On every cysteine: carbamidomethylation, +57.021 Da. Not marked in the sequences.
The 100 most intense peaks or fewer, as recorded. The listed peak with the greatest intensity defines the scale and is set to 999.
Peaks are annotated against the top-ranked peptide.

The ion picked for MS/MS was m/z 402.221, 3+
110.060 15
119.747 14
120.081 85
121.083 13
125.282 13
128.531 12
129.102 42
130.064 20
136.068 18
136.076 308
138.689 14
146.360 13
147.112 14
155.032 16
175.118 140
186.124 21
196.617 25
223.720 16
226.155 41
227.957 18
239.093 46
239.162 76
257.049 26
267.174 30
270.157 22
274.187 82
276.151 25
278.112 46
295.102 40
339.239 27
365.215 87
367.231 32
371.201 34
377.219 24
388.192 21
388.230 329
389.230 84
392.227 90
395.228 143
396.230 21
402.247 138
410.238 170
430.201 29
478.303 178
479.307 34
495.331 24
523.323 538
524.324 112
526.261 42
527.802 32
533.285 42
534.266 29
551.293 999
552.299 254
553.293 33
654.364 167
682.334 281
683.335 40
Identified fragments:
- y(4), 551.293
- b(5), 523.323
- y(3), 388.230
- imm. Y, 136.076
- y(5), 682.334
- y(4) isotope, 552.299
- b(4), 410.238
- b(6), 654.364
- internal PPSL, 395.228
- y(1), 175.118
- b(5) isotope, 524.324
- b(4)-18, 392.227
- y(3) isotope, 389.230
- y(2), 274.187
- internal YN, 278.112
- y(4)-18, 533.285
- b(2), 226.155
- y(5) isotope, 683.335
- y(3)-17, 371.201
- y(4)-17, 534.266
- y(4)^2, 276.151
- b(4)-18^2, 196.617
- a(5), 495.331
- internal PPSL isotope, 396.230
Candidate peptides:
  KPPSLMYNVR - 99%
Mods: none | Molecular formula: C54H89N15O14S | Share of listed intensity explained: 76% | Bond coverage: 7 of 9 | Source protein: Nitric oxide-associated protein 1 (NOA1, Q8NC60) | Protein positions: 681-690 | Taxon: Homo sapiens | Residues whose order the peaks leave open: K1-P2, P3-S4

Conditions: The biological source of the sample is Homo sapiens. The enzyme used for digestion was trypsin. Acquired with HCD fragmentation.